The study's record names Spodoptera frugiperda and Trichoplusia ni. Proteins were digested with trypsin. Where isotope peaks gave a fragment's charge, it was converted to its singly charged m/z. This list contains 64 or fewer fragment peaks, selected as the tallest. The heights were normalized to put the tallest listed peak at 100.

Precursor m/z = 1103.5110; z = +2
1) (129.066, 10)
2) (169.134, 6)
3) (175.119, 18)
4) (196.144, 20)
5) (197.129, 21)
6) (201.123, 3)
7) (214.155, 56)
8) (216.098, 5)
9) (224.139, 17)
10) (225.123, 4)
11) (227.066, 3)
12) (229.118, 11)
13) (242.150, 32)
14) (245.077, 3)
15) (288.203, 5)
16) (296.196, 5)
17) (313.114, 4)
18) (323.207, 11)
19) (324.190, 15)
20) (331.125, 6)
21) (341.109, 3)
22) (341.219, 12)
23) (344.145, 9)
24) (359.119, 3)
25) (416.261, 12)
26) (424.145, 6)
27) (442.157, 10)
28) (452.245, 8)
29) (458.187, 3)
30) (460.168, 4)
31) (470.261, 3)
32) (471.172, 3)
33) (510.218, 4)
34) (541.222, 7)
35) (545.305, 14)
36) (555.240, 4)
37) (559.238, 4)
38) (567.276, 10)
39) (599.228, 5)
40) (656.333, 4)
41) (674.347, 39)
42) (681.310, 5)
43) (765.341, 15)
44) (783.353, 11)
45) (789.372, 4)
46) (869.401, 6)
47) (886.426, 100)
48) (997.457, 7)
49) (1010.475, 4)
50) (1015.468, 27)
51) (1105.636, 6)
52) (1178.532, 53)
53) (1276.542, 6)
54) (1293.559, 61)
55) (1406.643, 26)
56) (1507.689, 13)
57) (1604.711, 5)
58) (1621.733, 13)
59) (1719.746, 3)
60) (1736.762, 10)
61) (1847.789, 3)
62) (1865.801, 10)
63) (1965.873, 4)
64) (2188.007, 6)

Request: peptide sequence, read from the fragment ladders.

The precursor m/z of 1103.5110 at charge 2+ translates to a neutral mass of 2205.007 Da.

y ladder, read from the C-terminal end, beginning with water plus a proton (19.018):
y1 175.119: +156.101 = R
y2 288.203: +113.084 = L/I
y3 416.261: +128.058 = Q
y4 545.305: +129.044 = E
y5 674.347: +129.042 = E
y6 789.372: +115.025 = D
y7 886.426: +97.054 = P
y8 1015.468: +129.042 = E
y9 1178.532: +163.064 = Y
y10 1293.559: +115.027 = D
y11 1406.643: +113.084 = L/I
y12 1507.689: +101.046 = T
y13 1621.733: +114.044 = N
y14 1736.762: +115.029 = D
y15 1865.801: +129.039 = E
The whole peptide (MH+) lies 340.21 above the last y ion, matching an unresolved gap

Starting from a proton (1.007), the b series reads from the N-terminus:
b2 242.150: +241.143 = maybe L/I + Q; order not shown
b3 341.219: +99.069 = V
b4 470.261: +129.042 = E

Partial sequence: [241.143 Da]VEDNTLDYEPDEEQLR. Read L as L or I.

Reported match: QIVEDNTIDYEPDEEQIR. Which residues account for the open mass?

241.143 = QI (calculated 241.143)
Total: 2205.007 Da calculated, 2205.007 Da from the precursor.

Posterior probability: 99%
Assigned peaks:
mz,ion
175.119,y1
201.123,int(VE-28)
214.155,a2
216.098,int(NT)
224.139,b2-18
225.123,b2-17
227.066,int(ED-18)
229.118,int(VE)
242.150,b2
245.077,int(ED)
288.203,y2
313.114,int(DNT-18)
323.207,b3-18
324.190,b3-17
331.125,int(DNT)
341.109,int(EDN-18)
341.219,b3
344.145,int(VED)
359.119,int(EDN)
416.261,y3
452.245,b4-18
458.187,int(VEDN)
460.168,int(EDNT)
470.261,b4
471.172,int(EPDE)
545.305,y4
567.276,b5-18
599.228,int(PDEEQ)
656.333,y5-18
674.347,y5
783.353,b7-17
789.372,y6
869.401,y7-17
886.426,y7
997.457,y8-18
1010.475,b9-18
1015.468,y8
1178.532,y9
1276.542,y10-17
1293.559,y10
1406.643,y11
1507.689,y12
1604.711,y13-17
1621.733,y13
1719.746,y14-17
1736.762,y14
1847.789,y15-18
1865.801,y15